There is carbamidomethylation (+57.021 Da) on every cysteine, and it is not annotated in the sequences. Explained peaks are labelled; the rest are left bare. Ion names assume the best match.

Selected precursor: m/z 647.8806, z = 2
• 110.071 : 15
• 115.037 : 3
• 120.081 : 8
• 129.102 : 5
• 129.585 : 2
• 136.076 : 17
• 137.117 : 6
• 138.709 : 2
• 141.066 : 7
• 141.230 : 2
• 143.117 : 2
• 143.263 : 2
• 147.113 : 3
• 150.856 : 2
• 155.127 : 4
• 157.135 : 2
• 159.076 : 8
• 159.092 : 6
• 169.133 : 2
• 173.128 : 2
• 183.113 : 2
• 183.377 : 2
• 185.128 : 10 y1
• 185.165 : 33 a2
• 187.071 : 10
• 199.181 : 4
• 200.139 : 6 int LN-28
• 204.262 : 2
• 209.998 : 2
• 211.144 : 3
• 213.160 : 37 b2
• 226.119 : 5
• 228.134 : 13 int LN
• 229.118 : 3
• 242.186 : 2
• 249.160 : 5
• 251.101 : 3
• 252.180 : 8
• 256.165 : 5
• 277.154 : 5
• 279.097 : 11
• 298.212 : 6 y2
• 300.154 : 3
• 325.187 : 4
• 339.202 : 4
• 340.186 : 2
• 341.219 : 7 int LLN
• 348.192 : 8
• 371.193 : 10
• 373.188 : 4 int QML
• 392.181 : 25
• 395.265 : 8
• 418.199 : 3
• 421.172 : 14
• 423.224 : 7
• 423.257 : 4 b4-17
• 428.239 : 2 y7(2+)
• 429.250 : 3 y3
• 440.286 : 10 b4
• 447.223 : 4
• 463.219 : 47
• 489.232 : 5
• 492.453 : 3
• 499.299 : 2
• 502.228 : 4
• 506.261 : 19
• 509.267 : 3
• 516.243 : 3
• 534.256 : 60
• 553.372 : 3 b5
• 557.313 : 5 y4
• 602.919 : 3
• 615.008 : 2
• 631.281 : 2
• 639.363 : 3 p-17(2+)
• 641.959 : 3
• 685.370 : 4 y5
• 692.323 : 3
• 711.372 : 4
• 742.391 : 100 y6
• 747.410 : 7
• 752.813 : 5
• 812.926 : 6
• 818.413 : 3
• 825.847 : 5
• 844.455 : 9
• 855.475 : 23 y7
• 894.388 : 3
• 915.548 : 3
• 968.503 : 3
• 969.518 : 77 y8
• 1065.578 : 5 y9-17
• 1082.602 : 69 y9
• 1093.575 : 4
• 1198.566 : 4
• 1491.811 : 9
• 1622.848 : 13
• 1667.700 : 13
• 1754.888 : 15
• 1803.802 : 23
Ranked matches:
1. VLLNIGQQMLR[+10.0083]	0.99
Mods: a heavy SILAC label on R11; Molecular formula: C50[13C]6H101N13[15N]4O15S; Calculated monoisotopic mass: 1293.7466 Da; Precursor mass error: +0.0 ppm; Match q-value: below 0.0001; Protein: High affinity cationic amino acid transporter 1 (SLC7A1, P30825); Position in protein: 5-15; Protein's organism: Homo sapiens; Precursor neutral mass: 1293.747 Da; Residues the ladder does not order: V1-L2

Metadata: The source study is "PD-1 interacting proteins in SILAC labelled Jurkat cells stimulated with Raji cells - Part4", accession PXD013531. Sample organism: Homo sapiens. Recorded for this sample: strain: Jurkat T cells with heavy-labelled Raji B cells; material: PD-1-OST affinity-purified complexes from cell lysate; extract: Strep-Tactin affinity purification. The digest was prepared with trypsin. MS instrument: Orbitrap Fusion Lumos. Peaks come from MaxQuant's processed lists, in which most multiply charged fragments are given as 1+.